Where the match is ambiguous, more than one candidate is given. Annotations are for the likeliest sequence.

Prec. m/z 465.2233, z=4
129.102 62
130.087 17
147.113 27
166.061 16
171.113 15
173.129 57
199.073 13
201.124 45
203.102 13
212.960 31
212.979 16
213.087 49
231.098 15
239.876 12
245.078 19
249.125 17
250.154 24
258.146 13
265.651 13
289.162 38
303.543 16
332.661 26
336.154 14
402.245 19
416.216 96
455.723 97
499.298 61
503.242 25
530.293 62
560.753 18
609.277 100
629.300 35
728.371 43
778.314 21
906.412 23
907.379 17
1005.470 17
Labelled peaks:
147.113 → y1 +K
203.102 → y3^2 +EE
778.314 → y6 +EDE
906.412 → y7 +K
1005.470 → y8 +V
503.242 → y8^2
560.753 → y9^2 +D
609.277 → y10^2 +P
416.216 → b4
129.102 → y1-H2O
130.087 → y1-NH3
258.146 → y2-H2O
Proposed sequence: KTDAPQPDVKEDEEEK - almost certain
Modified residues: none; Chemical formula: C77H124N20O33; Monoisotopic mass: 1856.8640 Da; Intensity explained: 36%; Bond coverage: 8 of 15; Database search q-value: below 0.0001; Protein: Calnexin (CANX, A7Z066); Organism: Bos taurus

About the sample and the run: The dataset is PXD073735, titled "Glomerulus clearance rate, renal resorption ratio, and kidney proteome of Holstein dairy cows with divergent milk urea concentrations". The sample material stems from Bos taurus. The peptides result from digestion with trypsin. Spectra were acquired on Q Exactive HF.